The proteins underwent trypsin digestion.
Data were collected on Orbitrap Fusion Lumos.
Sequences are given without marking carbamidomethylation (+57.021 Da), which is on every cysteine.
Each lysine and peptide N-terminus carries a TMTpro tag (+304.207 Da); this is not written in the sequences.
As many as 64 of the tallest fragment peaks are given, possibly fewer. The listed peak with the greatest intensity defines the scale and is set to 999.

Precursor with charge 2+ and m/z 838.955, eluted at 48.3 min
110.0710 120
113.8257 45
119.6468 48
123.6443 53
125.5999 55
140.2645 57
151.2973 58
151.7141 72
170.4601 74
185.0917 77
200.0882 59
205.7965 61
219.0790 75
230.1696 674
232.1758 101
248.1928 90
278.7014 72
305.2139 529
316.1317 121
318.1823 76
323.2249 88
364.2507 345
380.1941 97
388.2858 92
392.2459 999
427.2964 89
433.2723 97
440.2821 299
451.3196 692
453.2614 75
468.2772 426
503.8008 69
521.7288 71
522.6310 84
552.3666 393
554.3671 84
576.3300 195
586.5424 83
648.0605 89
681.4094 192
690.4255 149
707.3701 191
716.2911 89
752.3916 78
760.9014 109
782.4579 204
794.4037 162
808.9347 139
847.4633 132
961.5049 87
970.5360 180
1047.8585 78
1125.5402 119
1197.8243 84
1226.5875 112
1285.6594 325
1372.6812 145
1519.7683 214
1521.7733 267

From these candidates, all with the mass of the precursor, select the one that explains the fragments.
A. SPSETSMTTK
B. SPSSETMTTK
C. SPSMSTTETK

Candidate C. Looking at matched b and y ions, we get 7 for A, 7 for B and 12 for C.

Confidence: near certain, 99%
Labelled peaks:
* 392.2459 = b1
* 451.3196 = y1
* 305.2139 = whole tag
* 552.3666 = y2
* 364.2507 = a1
* 1285.6594 = y9
* 782.4579 = y4
* 576.3300 = b3
* 681.4094 = y3
* 707.3701 = b4
* 970.5360 = y6
* 794.4037 = b5
* 316.1317 = int. PSM
* 1125.5402 = b8
* 1226.5875 = b9
* 185.0917 = int. PS
* 219.0790 = int. SM